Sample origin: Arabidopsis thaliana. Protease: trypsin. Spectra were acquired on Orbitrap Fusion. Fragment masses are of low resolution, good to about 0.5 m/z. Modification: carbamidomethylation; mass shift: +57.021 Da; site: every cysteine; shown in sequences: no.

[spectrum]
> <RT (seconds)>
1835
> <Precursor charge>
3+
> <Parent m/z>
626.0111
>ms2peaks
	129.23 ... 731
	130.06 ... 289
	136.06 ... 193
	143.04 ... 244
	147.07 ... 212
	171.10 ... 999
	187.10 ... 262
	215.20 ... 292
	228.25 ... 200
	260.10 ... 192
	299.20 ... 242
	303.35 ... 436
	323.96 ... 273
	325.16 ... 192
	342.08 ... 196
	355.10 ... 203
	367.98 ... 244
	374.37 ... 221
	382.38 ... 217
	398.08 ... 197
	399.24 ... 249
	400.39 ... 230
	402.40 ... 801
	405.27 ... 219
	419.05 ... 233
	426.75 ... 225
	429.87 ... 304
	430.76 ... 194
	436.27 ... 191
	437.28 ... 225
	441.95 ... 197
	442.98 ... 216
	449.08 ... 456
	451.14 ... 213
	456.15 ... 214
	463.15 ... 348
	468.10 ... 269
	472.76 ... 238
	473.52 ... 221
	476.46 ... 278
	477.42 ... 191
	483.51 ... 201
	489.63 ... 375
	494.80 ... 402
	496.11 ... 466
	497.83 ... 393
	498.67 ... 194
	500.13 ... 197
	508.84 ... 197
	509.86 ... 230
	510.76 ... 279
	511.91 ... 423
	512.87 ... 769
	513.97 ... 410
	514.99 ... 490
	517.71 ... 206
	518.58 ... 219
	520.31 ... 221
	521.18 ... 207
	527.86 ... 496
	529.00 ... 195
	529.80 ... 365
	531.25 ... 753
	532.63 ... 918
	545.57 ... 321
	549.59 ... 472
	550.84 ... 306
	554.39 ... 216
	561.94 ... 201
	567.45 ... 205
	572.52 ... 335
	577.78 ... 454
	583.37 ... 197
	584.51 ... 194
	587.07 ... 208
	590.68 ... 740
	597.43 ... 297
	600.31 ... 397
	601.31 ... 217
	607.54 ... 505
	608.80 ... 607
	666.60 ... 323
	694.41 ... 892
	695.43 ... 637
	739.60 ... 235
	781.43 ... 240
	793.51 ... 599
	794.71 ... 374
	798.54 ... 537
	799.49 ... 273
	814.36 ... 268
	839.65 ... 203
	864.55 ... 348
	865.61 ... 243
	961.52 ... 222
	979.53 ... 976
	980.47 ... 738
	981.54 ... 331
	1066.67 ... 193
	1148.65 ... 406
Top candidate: VVKNVGSNVDAVYEVGVK [99%]
PTMs: none
Formula: C83H138N22O27
Precursor mass error: +0.7 ppm
Intensity explained: 23%
Bonds covered: 11 of 17
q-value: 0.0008
Order taken from the database: K3-G6, S7-N8, G16-V17
Peak labels: 147.07 [y1] | 303.35 [y3] | 402.40 [y4] | 531.25 [y5] | 694.41 [y6] | 793.51 [y7] | 864.55 [y8] | 979.53 [y9] | 839.65 [y16^2+] | 597.43 [b6] | 798.54 [b8] | 228.25 [y2-H2O] | 781.43 [b8-NH3] | 299.20 [b6^2+ or a3] | 136.06 [immonium Y] | 799.49 [b8 isotope] | 980.47 [y9 isotope]